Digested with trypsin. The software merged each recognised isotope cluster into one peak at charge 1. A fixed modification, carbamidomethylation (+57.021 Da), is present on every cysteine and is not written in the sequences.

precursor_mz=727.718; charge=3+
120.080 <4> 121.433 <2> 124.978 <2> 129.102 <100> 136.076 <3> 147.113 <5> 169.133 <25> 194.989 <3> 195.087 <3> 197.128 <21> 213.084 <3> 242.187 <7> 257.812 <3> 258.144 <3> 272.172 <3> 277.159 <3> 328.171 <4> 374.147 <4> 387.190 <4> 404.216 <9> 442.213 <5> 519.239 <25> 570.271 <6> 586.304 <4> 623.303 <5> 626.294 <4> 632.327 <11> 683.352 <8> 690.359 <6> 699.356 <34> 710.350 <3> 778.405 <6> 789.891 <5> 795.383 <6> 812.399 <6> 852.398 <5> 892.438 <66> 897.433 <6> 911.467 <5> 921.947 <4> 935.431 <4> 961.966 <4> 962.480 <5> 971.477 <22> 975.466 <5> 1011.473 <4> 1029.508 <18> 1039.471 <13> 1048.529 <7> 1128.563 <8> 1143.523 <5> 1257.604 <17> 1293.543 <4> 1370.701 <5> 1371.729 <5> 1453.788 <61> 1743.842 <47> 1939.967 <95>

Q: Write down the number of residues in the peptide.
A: Residue count: 18.

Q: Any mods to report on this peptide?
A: Yep: deamidation on N15.

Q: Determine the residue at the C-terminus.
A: Residue: lysine (K).

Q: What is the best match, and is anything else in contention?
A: IKPVMNQIEVHPYLN(+0.98)QEK
Conf.: 0.98
Lower-ranked matches: -

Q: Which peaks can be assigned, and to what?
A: y1-H2O = 129.102, immonium Y = 136.076, y1 = 147.113, int(PV-CO) = 169.133, int(PV) = 197.128, b2 = 242.187, y2-H2O = 258.144, int(PVM) = 328.171, int(MNQ) = 374.147, y3-NH3 = 387.190, y3 = 404.216, int(PVMN) = 442.213, y4 = 519.239, int(PVMNQ) = 570.271, y5 = 632.327, int(PVMNQI) = 683.352, y6 = 795.383, y7 = 892.438, y15 2+ = 921.947, y16-NH3 2+ = 961.966, y8-H2O = 1011.473, y8 = 1029.508, y9 = 1128.563, y10 = 1257.604, y11 = 1370.701, y14 = 1743.842, y16 = 1939.967

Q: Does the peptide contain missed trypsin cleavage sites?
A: None.

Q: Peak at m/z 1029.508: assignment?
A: The peak at m/z 1029.508 is the ion y8, which here means the last 8 residues (HPYLNQEK), charge 1+.

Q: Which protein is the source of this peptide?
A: Aldose reductase-like (LOC113507907, A0A7E5X2H5, Trichoplusia ni), residues 177 to 194.